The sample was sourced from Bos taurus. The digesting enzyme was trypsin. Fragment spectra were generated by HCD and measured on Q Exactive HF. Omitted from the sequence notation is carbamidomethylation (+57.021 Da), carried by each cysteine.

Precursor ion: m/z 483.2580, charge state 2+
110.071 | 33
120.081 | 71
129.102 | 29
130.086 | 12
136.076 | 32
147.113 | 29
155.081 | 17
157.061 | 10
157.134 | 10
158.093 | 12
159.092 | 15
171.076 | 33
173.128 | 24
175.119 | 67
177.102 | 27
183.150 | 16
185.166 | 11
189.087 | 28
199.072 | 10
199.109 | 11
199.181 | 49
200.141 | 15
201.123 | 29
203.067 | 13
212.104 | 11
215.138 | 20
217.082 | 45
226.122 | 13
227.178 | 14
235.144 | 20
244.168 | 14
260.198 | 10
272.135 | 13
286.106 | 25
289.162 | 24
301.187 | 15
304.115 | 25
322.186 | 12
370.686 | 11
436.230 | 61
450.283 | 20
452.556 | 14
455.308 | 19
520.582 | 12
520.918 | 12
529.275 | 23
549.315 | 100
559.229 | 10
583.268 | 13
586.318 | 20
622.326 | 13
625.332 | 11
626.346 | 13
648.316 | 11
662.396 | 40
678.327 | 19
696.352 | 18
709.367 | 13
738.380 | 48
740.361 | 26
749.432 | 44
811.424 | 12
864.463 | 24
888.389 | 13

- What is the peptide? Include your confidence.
    TN[+0.9840]SILFGGR: very strong

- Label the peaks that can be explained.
  120.081  imm(F)
158.093  y1-NH3
175.119  y1
189.087  a2
199.072  b2-H2O
217.082  b2
272.135  y3-NH3
286.106  b3-H2O
289.162  y3
304.115  b3
436.230  y4
549.315  y5
662.396  y6
749.432  y7
864.463  y8

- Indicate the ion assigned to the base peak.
  The peak at m/z 549.315 is the ion y5, which here means the last 5 residues (LFGGR), charge 1+.